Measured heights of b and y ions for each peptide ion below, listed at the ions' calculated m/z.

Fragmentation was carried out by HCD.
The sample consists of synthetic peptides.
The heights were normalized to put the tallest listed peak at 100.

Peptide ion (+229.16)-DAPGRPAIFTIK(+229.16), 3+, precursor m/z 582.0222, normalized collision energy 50
345.197	100	b(1)+
363.708	9	b(5)++
376.276	73	y(1)+
416.234	88	b(2)+
447.753	4	b(7)++
489.360	27	y(2)+
513.287	9	b(3)+
570.308	18	b(4)+
590.407	22	y(3)+
628.353	4	b(10)++
700.435	6	y(11)++
737.476	16	y(4)+
1018.650	5	y(7)+

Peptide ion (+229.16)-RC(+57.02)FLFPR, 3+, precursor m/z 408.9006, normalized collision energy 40
136.589	2	y(2)++
175.119	100	y(1)+
193.639	26	b(1)++
210.124	3	y(3)++
272.172	73	y(2)+
273.655	32	b(2)++
347.189	41	b(3)++
386.271	16	b(1)+
403.731	26	b(4)++
419.240	49	y(3)+
477.265	7	b(5)++
532.324	36	y(4)+
546.302	2	b(2)+
679.393	15	y(5)+
693.370	9	b(3)+
806.454	9	b(4)+
839.423	15	y(6)+

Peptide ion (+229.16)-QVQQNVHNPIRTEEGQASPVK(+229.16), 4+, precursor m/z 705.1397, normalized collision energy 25
286.702	38	y(3)++
330.218	12	y(4)++
532.296	12	b(7)++
572.397	62	y(3)+
589.317	25	b(8)++
659.429	12	y(4)+
696.698	25	b(16)+++
720.377	50	b(17)+++
749.387	100	b(18)+++
820.962	38	y(13)++
877.984	25	y(14)++
946.513	12	y(15)++
1080.061	12	b(17)++

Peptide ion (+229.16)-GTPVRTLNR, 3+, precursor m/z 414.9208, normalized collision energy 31
175.119	73	y(1)+
287.192	5	b(1)+
289.162	13	y(2)+
370.734	18	b(5)++
388.239	100	b(2)+
402.246	19	y(3)+
421.258	12	b(6)++
428.262	15	y(7)++
477.800	13	b(7)++
485.292	6	b(3)+
503.294	54	y(4)+
534.822	53	b(8)++
584.361	21	b(4)+

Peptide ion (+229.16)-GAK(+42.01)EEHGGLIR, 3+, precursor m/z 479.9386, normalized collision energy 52
175.119	100	y(1)+
264.671	3	b(3)++
287.192	32	b(1)+
288.203	11	y(2)+
326.698	8	y(6)++
358.229	53	b(2)+
401.287	3	y(3)+
458.309	16	y(4)+
462.243	9	b(6)++
490.754	9	b(7)++
515.330	90	y(5)+
519.264	6	b(8)++
528.334	72	b(3)+
652.389	17	y(6)+
657.377	46	b(4)+
781.432	4	y(7)+
786.419	14	b(5)+
910.474	4	y(8)+

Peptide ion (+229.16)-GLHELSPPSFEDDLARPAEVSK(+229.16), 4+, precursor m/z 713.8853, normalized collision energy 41
269.171	90	b(3)++
287.192	23	b(1)+
333.692	100	b(4)++
376.276	30	y(1)+
381.732	2	y(5)++
390.234	14	b(5)++
400.276	93	b(2)+
430.258	3	y(6)++
433.750	13	b(6)++
463.308	23	y(2)+
482.277	6	b(7)++
508.309	5	y(7)++
537.335	83	b(3)+
543.827	8	y(8)++
562.376	16	y(3)+
600.369	60	y(9)++
630.665	3	y(15)+++
657.883	41	y(10)++
663.016	12	y(16)+++
666.377	80	b(4)+
691.419	10	y(4)+
715.396	27	y(11)++
762.456	6	y(5)+
779.461	32	b(5)+
779.917	23	y(12)++
853.452	38	y(13)++
859.509	51	y(6)+
866.493	22	b(6)+
896.968	56	y(14)++
945.494	83	y(15)++
994.020	20	y(16)++
1037.536	6	y(17)++
1199.731	3	y(9)+